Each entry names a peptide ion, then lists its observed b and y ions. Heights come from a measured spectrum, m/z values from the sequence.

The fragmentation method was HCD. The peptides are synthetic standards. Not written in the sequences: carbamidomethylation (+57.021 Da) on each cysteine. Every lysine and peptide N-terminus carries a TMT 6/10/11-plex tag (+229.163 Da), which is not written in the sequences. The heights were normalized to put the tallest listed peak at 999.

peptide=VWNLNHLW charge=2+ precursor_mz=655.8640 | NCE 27
497.277; 999 b6 2+
553.819; 549 b7 2+
856.488; 490 b5
993.547; 110 b6
742.445; 90 b4
318.181; 80 y2
455.240; 50 y3
629.361; 50 b3
205.097; 30 y1
329.239; 30 b1
515.318; 10 b2
569.283; 10 y4
982.489; 10 y7

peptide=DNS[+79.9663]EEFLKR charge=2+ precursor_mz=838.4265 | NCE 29
345.197; 999 b1
175.119; 779 y1
666.332; 509 y8 2+
792.529; 509 y4
1050.615; 480 y6
921.572; 360 y5
459.240; 310 b2
532.377; 280 y2
751.371; 210 b8 2+
884.324; 210 b5
1331.656; 210 y8
1501.734; 130 b8
645.461; 120 y3
1031.392; 100 b6

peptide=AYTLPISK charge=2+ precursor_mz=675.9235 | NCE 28
673.445; 999 y4
678.402; 629 b4
565.318; 280 b3
301.207; 230 b1
464.271; 170 b2
463.308; 120 y2
786.529; 120 y5
887.576; 120 y6
1050.640; 100 y7
376.276; 90 y1
888.539; 70 b6
576.392; 20 y3
975.571; 20 b7
337.226; 10 y4 2+

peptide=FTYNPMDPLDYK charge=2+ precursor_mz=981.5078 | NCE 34
864.503; 999 y5
539.339; 659 y2
1098.513; 559 b7
755.393; 480 b4
1207.623; 250 y8
478.286; 220 b2
377.239; 180 b1
641.350; 180 b3
376.276; 140 y1
654.366; 120 y3
1423.677; 110 b10
979.530; 80 y6
983.486; 60 b6
1321.666; 50 y9
852.445; 40 b5
1484.729; 40 y10
1110.570; 30 y7
1586.740; 30 b11
1308.650; 20 b9
1585.777; 20 y11
767.450; 10 y4

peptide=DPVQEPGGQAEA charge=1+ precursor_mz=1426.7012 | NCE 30
798.419; 999 b5
629.289; 500 y7
345.197; 420 b1
669.377; 350 b4
541.318; 200 b3
1082.511; 90 y11
1137.574; 70 b9
1009.515; 60 b8
758.332; 50 y8
442.250; 40 b2
886.390; 40 y9
952.494; 40 b7
895.472; 30 b6
1208.611; 30 b10
1337.653; 30 b11

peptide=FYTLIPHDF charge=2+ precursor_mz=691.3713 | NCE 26
867.518; 999 b5
515.225; 500 y4
754.434; 270 b4
608.832; 170 b8 2+
551.318; 130 b7 2+
418.172; 50 y3
641.350; 40 b3
628.309; 20 y5
377.239; 10 b1
540.302; 10 b2

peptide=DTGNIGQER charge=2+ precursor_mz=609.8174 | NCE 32
874.438; 999 y8
617.309; 909 b4
175.119; 759 y1
730.393; 629 b5
1044.516; 569 b8
345.197; 480 b1
787.415; 460 b6
915.473; 450 b7
773.390; 280 y7
489.242; 150 y4
602.326; 140 y5
446.245; 110 b2
503.266; 80 b3
304.162; 70 y2
716.369; 50 y6

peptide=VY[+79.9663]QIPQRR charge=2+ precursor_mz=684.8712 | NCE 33
175.119; 999 y1
813.411; 390 b4
556.331; 380 y4
1194.623; 270 b7
329.239; 210 b1
700.327; 170 b3
597.815; 150 b7 2+
1040.504; 120 y7
572.268; 90 b2
331.220; 60 y2
669.415; 60 y5
1038.522; 50 b6
520.755; 30 y7 2+
797.474; 30 y6
459.279; 20 y3

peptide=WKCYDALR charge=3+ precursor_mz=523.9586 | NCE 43
606.318; 999 b5 2+
175.119; 769 y1
359.240; 769 y3
467.273; 170 b3 2+
387.257; 140 b2 2+
641.836; 110 b6 2+
416.250; 100 b1
797.361; 100 y6
548.804; 70 b4 2+
577.813; 70 y7 2+
474.267; 60 y4
637.330; 50 y5
288.203; 40 y2
698.378; 40 b7 2+
1211.628; 20 b5

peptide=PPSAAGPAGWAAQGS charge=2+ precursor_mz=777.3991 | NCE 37
935.515; 999 b9
710.403; 789 b6
653.382; 470 b5
582.345; 360 b4
878.493; 340 b8
291.130; 230 y3
1121.594; 180 b10
1192.631; 160 b11
106.050; 150 y1
511.308; 140 b3
1263.668; 70 b12
362.167; 60 y4
163.071; 30 y2
433.204; 30 y5
807.456; 30 b7
327.223; 20 b1

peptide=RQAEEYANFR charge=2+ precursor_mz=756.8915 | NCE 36
175.119; 999 y1
596.301; 549 b8 2+
670.331; 509 y5
1127.512; 500 y9
386.271; 350 b1
669.836; 350 b9 2+
843.452; 330 b5
1338.664; 320 b9
714.410; 270 b4
799.373; 270 y6
1191.596; 270 b8
999.453; 250 y8
539.280; 200 b7 2+
422.230; 160 b5 2+
1006.516; 150 b6
1077.553; 120 b7
928.416; 100 y7
322.187; 90 y2
436.230; 90 y3
507.267; 80 y4
503.761; 70 b6 2+